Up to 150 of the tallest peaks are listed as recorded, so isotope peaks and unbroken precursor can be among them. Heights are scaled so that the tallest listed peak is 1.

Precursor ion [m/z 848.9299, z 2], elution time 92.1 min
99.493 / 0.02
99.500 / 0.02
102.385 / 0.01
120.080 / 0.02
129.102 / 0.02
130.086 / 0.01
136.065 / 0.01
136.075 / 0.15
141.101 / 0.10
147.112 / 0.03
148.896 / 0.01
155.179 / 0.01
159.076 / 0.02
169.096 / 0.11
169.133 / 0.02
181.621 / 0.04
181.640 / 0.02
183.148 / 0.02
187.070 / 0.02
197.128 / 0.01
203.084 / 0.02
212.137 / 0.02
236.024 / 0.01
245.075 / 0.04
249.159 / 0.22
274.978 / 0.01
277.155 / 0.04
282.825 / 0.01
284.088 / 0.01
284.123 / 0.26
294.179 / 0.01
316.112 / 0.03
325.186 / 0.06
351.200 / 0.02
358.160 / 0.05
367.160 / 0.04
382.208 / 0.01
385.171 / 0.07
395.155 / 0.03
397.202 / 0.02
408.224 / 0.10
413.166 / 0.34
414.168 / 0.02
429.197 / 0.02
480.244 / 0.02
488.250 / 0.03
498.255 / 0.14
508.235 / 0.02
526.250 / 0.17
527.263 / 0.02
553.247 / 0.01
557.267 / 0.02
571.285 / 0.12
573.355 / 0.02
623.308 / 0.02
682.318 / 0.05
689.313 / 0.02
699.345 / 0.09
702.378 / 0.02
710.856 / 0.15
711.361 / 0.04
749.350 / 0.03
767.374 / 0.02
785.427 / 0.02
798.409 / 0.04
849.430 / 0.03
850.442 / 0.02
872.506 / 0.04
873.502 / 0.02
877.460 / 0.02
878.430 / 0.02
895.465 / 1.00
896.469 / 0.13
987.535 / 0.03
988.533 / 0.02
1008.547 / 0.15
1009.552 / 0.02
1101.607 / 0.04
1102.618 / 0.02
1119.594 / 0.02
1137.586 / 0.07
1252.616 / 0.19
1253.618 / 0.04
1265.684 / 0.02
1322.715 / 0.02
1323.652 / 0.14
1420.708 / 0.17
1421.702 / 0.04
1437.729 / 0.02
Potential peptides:
1) YIPADELPVQYGGFK (prob. 99%)
Calculated mass: 1695.8508 Da
Error: -3.3 ppm
Share of listed intensity explained: 81%
Cleavages seen: 13 of 14
Precursor neutral mass: 1695.845 Da
Residues whose order the peaks leave open: Y1-I2
Fragment assignments: y1 +K 147.112 | y2 +F 294.179 | y3 +G 351.200 | y4 +G 408.224 | y5 +Y 571.285 | y6 +Q 699.345 | y7 +V 798.409 | y8 +P 895.465 | y9 +L 1008.547 | y10 +E 1137.586 | y11 +D 1252.616 | y12 +A 1323.652 | y13 +P 1420.708 | y13(2+) 710.856 | b2 +YI 277.155 | b6 689.313 | y1-H2O 129.102 | y1-NH3 130.086 | y6-NH3 682.318 | y8-NH3 878.430 | y10-H2O 1119.594 | a2 249.159 | internal PA-CO 141.101 | internal AD-CO 159.076 | internal PA 169.096 | internal PV-CO 169.133 | internal AD 187.070 | internal PV 197.128 | internal DE 245.075 | internal PAD 284.123 | internal ADE 316.112 | internal PVQ 325.186 | internal DEL 358.160 | internal PADE 413.166 | internal ADEL 429.197 | internal PVQY 488.250 | internal PADEL 526.250 | immonium F 120.080 | immonium Y 136.075 | internal PADE isotope 414.168 | y13(2+) isotope 711.361 | y8 isotope 896.469 | y9 isotope 1009.552 | y11 isotope 1253.618 | y13 isotope 1421.702

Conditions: Organism(s): Arabidopsis thaliana. Proteolysis: trypsin. Spectra from Orbitrap Fusion, fragmentation method HCD.